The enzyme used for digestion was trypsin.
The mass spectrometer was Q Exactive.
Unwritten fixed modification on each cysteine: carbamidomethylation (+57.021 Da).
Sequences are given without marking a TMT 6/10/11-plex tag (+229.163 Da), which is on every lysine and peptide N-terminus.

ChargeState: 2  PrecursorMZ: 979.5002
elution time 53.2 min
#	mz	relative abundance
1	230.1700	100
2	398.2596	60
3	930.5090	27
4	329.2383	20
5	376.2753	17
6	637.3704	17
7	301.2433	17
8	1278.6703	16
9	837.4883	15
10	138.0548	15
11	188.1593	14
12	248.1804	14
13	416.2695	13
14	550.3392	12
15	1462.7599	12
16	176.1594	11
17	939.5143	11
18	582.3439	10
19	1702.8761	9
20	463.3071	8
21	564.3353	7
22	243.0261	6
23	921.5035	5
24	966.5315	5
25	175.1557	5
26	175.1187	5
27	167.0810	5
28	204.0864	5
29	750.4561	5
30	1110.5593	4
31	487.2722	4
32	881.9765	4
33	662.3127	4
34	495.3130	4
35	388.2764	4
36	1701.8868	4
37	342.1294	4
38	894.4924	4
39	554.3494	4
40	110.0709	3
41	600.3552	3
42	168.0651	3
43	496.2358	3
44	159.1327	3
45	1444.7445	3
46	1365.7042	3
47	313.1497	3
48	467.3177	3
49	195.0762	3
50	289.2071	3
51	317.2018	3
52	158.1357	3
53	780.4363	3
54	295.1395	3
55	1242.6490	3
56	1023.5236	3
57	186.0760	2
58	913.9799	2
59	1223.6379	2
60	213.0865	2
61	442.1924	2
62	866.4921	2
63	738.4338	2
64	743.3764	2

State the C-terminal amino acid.
Lysine, symbol K.

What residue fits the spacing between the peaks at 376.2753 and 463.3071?
The spacing comes out at 87.0318. That corresponds to serine (S), residue mass 87.0320.

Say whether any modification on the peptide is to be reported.
Yes, the peptide has phosphorylation on S2.

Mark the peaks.
m/z 230.1700: whole tag
m/z 295.1395: internal PSQ-H2O
m/z 301.2433: a1
m/z 313.1497: internal PSQ
m/z 329.2383: b1
m/z 376.2753: y1
m/z 398.2596: b2-H3PO4
m/z 442.1924: internal PSQE
m/z 463.3071: y2
m/z 495.3130: b3-H3PO4
m/z 496.2358: b2
m/z 550.3392: y3
m/z 582.3439: b4-H3PO4
m/z 637.3704: y4
m/z 662.3127: b4-H2O
m/z 750.4561: y5
m/z 837.4883: y6
m/z 894.4924: b7-H3PO4
m/z 930.5090: prec-H3PO4^2
m/z 966.5315: y7
m/z 1023.5236: b8-H3PO4
m/z 1110.5593: b9-H3PO4
m/z 1223.6379: b10-H3PO4
m/z 1278.6703: y10
m/z 1365.7042: y11
m/z 1444.7445: y12-H2O
m/z 1462.7599: y12

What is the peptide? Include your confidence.
1) VS[Phospho]PSPSQESLSSSK	very strong

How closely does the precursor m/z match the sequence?
The mass error is +2.4 ppm, as the calculated m/z is 979.4978.

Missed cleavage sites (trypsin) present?
Zero.